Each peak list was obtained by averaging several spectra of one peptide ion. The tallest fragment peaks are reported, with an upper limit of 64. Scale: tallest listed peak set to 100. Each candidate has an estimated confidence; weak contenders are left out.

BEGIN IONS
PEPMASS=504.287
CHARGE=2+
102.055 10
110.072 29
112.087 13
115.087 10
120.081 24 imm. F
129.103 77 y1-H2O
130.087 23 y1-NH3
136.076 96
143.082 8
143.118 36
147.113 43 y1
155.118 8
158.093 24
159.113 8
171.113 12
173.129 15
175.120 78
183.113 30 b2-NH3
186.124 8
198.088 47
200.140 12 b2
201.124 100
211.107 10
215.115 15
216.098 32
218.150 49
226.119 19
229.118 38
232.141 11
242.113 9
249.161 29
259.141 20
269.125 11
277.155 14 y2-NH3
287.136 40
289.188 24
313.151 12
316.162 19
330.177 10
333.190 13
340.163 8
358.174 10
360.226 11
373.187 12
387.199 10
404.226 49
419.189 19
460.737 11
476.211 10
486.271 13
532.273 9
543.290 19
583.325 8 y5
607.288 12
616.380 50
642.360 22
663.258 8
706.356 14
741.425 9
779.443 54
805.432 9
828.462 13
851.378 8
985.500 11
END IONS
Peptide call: KAPQFAAFK (prob. 0.90)
Explained intensity: 16%; Bond coverage: 3 of 8

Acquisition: The biological material was derived from Escherichia coli. Precursor fragmentation: HCD.